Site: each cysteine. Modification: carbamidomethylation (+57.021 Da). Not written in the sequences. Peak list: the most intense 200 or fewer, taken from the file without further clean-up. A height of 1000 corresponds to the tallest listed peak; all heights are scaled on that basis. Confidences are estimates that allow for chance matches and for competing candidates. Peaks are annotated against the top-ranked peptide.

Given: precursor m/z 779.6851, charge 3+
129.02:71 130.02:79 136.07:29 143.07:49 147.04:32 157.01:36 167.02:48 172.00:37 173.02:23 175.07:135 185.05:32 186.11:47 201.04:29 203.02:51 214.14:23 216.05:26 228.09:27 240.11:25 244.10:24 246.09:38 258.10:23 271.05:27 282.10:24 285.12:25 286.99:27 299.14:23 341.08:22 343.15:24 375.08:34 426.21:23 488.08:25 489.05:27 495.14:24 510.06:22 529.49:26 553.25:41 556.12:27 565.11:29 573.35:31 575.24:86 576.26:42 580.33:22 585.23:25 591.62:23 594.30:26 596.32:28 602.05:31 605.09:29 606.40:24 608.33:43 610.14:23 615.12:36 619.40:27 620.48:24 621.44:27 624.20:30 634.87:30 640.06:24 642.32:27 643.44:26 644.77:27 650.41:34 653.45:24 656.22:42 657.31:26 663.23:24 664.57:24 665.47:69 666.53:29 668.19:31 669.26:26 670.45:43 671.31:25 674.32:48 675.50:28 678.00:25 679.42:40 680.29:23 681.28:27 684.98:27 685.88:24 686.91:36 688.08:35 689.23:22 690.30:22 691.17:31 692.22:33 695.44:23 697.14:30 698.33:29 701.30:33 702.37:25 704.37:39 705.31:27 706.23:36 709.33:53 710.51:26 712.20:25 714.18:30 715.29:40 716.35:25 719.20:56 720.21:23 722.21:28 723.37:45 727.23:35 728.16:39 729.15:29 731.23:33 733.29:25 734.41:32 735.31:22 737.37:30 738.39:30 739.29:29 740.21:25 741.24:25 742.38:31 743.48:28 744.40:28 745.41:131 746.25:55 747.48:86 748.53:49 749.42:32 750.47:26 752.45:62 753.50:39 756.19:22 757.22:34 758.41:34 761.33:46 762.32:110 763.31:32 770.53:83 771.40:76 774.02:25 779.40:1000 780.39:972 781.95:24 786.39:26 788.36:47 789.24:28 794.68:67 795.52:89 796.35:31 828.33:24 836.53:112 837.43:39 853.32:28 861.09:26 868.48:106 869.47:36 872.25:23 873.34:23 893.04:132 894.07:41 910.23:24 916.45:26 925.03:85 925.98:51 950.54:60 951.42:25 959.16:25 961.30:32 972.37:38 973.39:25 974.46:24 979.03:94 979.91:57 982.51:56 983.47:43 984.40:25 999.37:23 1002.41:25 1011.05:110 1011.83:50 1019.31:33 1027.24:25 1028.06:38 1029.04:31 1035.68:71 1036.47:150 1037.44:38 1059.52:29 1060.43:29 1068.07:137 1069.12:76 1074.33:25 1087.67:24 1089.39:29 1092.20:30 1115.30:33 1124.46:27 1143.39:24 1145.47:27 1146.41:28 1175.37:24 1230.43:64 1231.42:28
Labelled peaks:
762.32: y6
972.37: y8
608.33: y10 2+
665.47: y11 2+
745.41: y12 2+
794.68: y13 2+
925.03: y15 2+
982.51: y16 2+
1011.05: y17 2+
1068.07: y18 2+
203.02: b2
489.05: b5
788.36: b14 2+
175.07: y1 or a2
868.48: y14 2+ or b15 2+
763.31: y6 isotope
973.39: y8 isotope
Proposed peptide: TTNGDLM[Oxidation]VCNSRPLCPTNDR (confident, 99%)
Mods: oxidation on M7
Calculated monoisotopic mass: 2336.0307 Da
Mass error: +1.2 ppm
Explained intensity: 13%
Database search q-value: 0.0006
Observed mass: 2336.033 Da
Stretches of unproven order: L6-M7, S11-R12, P13-L14, C15-R20

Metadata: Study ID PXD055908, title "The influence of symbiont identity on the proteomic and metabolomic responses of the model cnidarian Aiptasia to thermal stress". Taxon: Exaiptasia diaphana. Sample conditions: material: host tissue fraction (symbionts removed). For digestion, trypsin was used. Data were collected with HCD fragmentation on Orbitrap Fusion Lumos. Fragment masses are of low resolution, good to about 0.5 m/z.